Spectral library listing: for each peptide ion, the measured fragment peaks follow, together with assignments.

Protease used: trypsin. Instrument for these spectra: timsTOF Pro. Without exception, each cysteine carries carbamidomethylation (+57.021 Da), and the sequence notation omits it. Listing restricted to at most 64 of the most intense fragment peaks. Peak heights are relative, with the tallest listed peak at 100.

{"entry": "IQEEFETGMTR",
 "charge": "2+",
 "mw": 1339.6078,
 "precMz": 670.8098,
 "data": [[1099.467,100,"y9"],[841.383,47,"y7"],[1340.661,45],[694.315,39,"y6"],[970.426,38,"y8"],[1209.514,32,"y10-H2O"],[565.272,28,"y5"],[1227.525,21,"y10"],[464.227,11,"y4"],[567.275,8],[1081.456,8,"y9-H2O"],[242.148,5,"b2"],[952.411,5,"y8-H2O"],[1322.629,5],[600.323,4],[676.306,4,"y6-H2O"],[371.189,4,"b3"],[388.150,4,"internal EEF-H2O"],[358.216,3],[517.195,3],[387.151,3,"internal QEE"],[370.123,3],[1100.514,3],[663.262,3],[500.234,3,"b4"],[412.190,3,"y7-H2O^2+"],[406.156,2,"internal EEF"],[616.346,2],[653.796,2],[842.421,2],[407.204,2,"y3"],[501.326,2],[602.281,2],[1081.434,2],[258.105,2,"internal QE"],[472.233,2],[759.352,2],[999.492,2],[659.278,2],[259.094,2],[430.191,2],[649.788,2],[550.180,2],[647.249,2],[406.207,2],[649.826,2],[458.168,2],[627.260,1],[595.208,1],[444.697,1],[489.197,1],[588.245,1],[928.394,1],[357.129,1],[442.729,1],[649.315,1],[1058.438,1],[447.201,1,"y4-NH3"],[485.719,1,"y8^2+"],[663.290,1],[276.164,1,"y2"],[378.162,1,"internal FET"],[596.256,1],[662.332,1]]}
ID confidence: 0.99

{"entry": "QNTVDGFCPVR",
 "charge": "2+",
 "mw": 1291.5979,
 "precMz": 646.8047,
 "data": [[735.356,100,"y6"],[850.383,90,"y7"],[1274.592,75],[540.230,27],[1051.514,23,"y9 13C"],[949.454,21,"y8"],[1050.502,19,"y9"],[628.790,19],[531.270,18,"y4"],[850.427,15],[678.337,15,"y5"],[833.355,15,"y7-NH3"],[381.174,14],[327.127,13,"b3-NH3"],[380.190,13],[326.143,11,"b3-H2O"],[598.282,11],[397.216,10],[853.908,10],[485.183,10],[557.264,10],[463.760,10],[404.191,9],[601.766,9],[299.137,9],[243.106,9,"b2"],[557.227,8],[285.127,8],[633.276,8],[594.703,8],[527.176,8],[836.898,8],[1164.550,8,"y10"],[336.165,8],[533.671,8],[355.117,7],[797.295,7],[327.062,7],[405.919,7],[407.201,7],[768.302,7],[833.389,7],[887.430,7],[478.169,7],[667.333,7],[603.293,7],[818.420,7],[949.478,7],[275.101,6],[459.152,6],[728.346,6],[472.673,6],[634.296,6],[653.282,6],[694.309,6],[469.204,6],[546.239,6],[692.325,6],[775.414,6],[517.339,6],[530.245,6],[499.184,6],[500.677,6],[519.187,6]]}
ID confidence: 0.99

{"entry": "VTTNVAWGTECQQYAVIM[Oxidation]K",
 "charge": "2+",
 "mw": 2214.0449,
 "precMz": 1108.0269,
 "data": [[2215.043,100,"precursor"],[2197.022,18],[2216.888,11],[1443.653,8,"y12"],[1099.503,6,"precursor-NH3^2+"],[755.388,6],[773.397,4],[515.286,3,"b5"],[487.251,3],[541.289,2],[868.448,2,"y7"],[407.231,2,"y3"],[829.414,2,"b8"],[1076.041,2],[1109.905,2],[1076.522,2],[856.502,2],[1056.993,1],[577.336,1,"y5"],[851.406,1],[498.267,1],[470.256,1],[777.768,1],[1100.454,1],[294.147,1,"y2"],[740.395,1,"y6"],[1058.473,1,"y18^2+"],[837.393,1],[816.386,1],[506.297,1,"y4"],[586.316,1,"b6"],[923.402,1],[929.870,1],[551.282,1],[1071.448,1],[770.620,1],[772.434,1]]}
ID confidence: 0.99

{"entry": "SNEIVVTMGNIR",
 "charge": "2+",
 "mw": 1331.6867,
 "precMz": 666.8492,
 "data": [[889.489,100,"y8"],[790.421,94,"y7"],[691.354,58,"y6"],[331.122,28,"b3"],[1002.575,26,"y9"],[590.307,20,"y5"],[444.206,17,"b4"],[1131.618,13,"y10"],[543.276,12,"b5"],[314.094,6,"b3-NH3"],[426.183,6],[399.185,5],[498.259,4],[385.173,4],[727.385,3],[459.268,3,"y4"],[393.150,3],[416.209,2],[398.200,2],[674.323,2,"y6-NH3"],[644.319,2],[592.274,2],[402.196,2],[645.150,2],[649.818,2],[693.374,2],[387.720,2],[545.281,2],[773.384,2],[1140.520,2],[392.143,2],[272.165,2],[497.266,2],[442.239,2,"y4-NH3"],[423.103,2],[443.208,2],[446.211,2],[889.557,2],[381.178,2],[451.362,2],[606.735,2],[515.285,2,"a5"],[622.384,2],[824.438,2],[863.819,2],[642.346,2,"b6"],[511.231,2],[1107.528,2],[301.145,2],[536.676,2],[600.596,2],[283.105,2],[840.245,2],[357.183,2],[483.258,2],[575.046,2],[625.322,2,"b6-NH3"],[763.383,2],[431.644,2],[461.622,2],[597.315,2],[226.122,2],[701.337,2],[744.398,2]]}
ID confidence: 0.99

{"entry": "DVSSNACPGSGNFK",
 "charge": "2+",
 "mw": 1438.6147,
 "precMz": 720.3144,
 "data": [[706.349,100,"y7"],[866.376,26,"y8"],[574.245,17,"b6"],[937.421,17,"y9"],[1138.495,11,"y11"],[689.324,11,"y7-NH3"],[1051.457,10,"y10"],[1210.530,8],[552.275,7,"y5"],[1225.536,7,"y12"],[557.219,7,"b6-NH3"],[576.307,6],[677.358,6],[808.397,5],[1439.621,5,"precursor"],[712.317,5],[485.194,5,"b5-H2O"],[502.166,5],[604.752,4,"y12-NH3^2+"],[594.751,4],[690.264,4],[458.187,4],[284.121,4,"b3-H2O"],[688.340,3,"y7-H2O"],[609.299,3,"y6"],[1226.518,3],[560.247,3,"internal PGSGNF"],[1420.615,3],[734.281,3,"b7"],[910.447,3],[532.250,3],[520.191,3],[1081.481,3],[909.449,3],[505.268,2],[215.099,2,"b2"],[710.810,2],[718.247,2],[586.228,2],[556.234,2,"b6-H2O"],[476.215,2],[367.120,2],[289.109,2],[371.152,2,"b4-H2O"],[486.185,2,"b5-NH3"],[850.357,2],[389.128,2],[520.179,2],[526.235,2,"y10^2+"],[404.222,2],[475.170,2],[276.062,2],[690.300,2],[706.379,2],[302.131,2,"b3"],[664.218,2],[398.172,2],[1207.526,2,"y12-H2O"],[360.146,1],[441.154,1],[717.239,1,"b7-NH3"],[395.158,1],[413.175,1,"internal PGSGN"],[505.207,1]]}
ID confidence: 0.99